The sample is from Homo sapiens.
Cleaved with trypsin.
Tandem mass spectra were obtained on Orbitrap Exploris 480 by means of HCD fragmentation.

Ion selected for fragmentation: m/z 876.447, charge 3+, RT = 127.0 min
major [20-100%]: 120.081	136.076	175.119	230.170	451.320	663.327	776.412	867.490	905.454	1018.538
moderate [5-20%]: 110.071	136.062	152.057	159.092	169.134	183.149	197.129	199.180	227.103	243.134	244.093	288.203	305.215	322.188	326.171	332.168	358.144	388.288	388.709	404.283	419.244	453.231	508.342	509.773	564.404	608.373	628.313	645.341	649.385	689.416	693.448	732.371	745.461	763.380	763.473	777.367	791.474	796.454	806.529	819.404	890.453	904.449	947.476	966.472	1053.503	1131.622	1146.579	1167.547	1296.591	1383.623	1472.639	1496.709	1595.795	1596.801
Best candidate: (tmtpro)-NEDIELILSENSFSSPEMLR
ID confidence: firm
Lower-ranked matches: n/a
Calculated mass: 2626.3121 Da | Explained intensity: 51% | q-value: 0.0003 | Protein: Dynein axonemal assembly factor 9 (DNAAF9, Q5TEA3) | Measured neutral mass: 2626.319 Da | Order not shown by the fragments: N1-D3, P16-E17
Peaks accounted for: 905.454 b5, 663.327 b3, 1018.538 b6, 776.412 b4, 120.081 F immonium, 175.119 y1, 1383.623 y12, 819.404 y7, 305.215 whole tag, 645.341 y5, 1167.547 y10, 1131.622 b7, 966.472 y8, 732.371 y6, 227.103 int. PE, 1053.503 y9, 1296.591 y11, 244.093 int. EN, 1496.709 y13, 628.313 y5-17, 419.244 y3, 243.134 int. IE, 288.203 y2, 358.144 int. PEM